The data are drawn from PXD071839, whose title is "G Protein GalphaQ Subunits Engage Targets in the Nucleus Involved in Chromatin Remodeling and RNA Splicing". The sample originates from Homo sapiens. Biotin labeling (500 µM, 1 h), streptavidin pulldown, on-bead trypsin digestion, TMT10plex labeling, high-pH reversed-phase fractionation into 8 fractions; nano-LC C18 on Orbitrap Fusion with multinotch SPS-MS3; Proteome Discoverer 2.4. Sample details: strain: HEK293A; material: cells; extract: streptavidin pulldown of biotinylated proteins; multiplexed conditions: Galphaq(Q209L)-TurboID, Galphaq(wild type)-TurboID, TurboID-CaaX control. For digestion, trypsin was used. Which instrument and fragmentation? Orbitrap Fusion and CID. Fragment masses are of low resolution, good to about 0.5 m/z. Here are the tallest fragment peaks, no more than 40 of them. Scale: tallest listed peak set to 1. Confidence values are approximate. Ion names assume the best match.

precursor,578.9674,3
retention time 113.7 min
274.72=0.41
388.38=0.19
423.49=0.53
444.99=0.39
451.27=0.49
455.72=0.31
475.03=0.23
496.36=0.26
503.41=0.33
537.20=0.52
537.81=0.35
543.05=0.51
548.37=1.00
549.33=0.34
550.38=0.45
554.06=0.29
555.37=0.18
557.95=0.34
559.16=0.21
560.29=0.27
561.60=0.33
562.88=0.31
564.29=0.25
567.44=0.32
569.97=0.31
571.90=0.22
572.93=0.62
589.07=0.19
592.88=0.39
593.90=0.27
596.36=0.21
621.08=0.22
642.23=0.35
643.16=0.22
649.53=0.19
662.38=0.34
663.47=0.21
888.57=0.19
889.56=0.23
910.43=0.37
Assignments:
451.27	y1 +K[+304.2071]
548.37	y2 +P
662.38	y3 +N
596.36	b2 +[+304.2071]-MC[+57.0215]
910.43	b4 +WQ
455.72	b4²⁺
537.20	b5²⁺ +Y
572.93	prec-H2O³⁺
549.33	y2 M+1
Candidate: [+304.2071]-MC[+57.0215]WQYNPK[+304.2071] (secure, 98%)
Mods: a TMTpro tag on the N-terminus, carbamidomethylation on C2 and a TMTpro tag on K8
Molecular formula: C66[13C]14H121N15[15N]4O19S2
Calculated monoisotopic mass: 1733.8879 Da
Precursor error: -4.3 ppm
Share of listed intensity explained: 31%
Cleavages seen: 5 of 7
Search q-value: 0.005
Protein's organism: Homo sapiens
Order not shown by the fragments: M1-C2, W3-Q4